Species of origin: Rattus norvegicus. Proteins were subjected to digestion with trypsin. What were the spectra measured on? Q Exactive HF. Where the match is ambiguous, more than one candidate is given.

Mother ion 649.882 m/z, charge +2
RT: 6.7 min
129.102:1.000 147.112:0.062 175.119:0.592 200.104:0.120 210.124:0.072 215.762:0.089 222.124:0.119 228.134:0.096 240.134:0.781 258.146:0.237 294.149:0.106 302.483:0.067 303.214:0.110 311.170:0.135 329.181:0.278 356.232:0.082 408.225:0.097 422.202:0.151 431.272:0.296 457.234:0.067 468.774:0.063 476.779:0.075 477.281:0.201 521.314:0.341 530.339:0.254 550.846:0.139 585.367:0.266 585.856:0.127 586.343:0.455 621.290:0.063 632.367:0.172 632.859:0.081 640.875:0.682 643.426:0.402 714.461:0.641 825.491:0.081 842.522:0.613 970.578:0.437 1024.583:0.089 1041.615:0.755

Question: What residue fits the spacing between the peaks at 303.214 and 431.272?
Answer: Observed difference: 128.058. Matching residue: glutamine (Q). Residue mass: 128.059.

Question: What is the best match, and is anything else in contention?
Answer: EKAQQALVQKR
Certainty: high

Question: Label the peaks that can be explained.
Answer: 175.12: y1 +R | 303.21: y2 +K | 431.27: y3 +Q | 530.34: y4 +V | 643.43: y5 +L | 714.46: y6 +A | 842.52: y7 +Q | 970.58: y8 +Q | 1041.62: y9 +A | 521.31: y9^2 | 585.37: y10^2 +K | 258.15: b2 +EK | 329.18: b3 +A | 457.23: b4 +Q | 825.49: y7-17 | 477.28: y8-17^2 | 1024.58: y9-17 | 240.13: b2-18 | 311.17: b3-18 | 640.88: precursor-18^2 | 200.10: internal-AQ | 228.13: internal-VQ | 356.23: internal-VQK

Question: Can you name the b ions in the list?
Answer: b2, b3 and b4.

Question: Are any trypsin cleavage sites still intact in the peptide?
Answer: The enzyme failed to cut after K2 and K10, giving a count of 2.

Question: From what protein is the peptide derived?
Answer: ATP synthase peripheral stalk subunit b, mitochondrial (Atp5pb, P19511), residues 153 to 163.

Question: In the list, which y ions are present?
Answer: y1, y2, y3, y4, y5, y6, y7, y8, y9 and y10.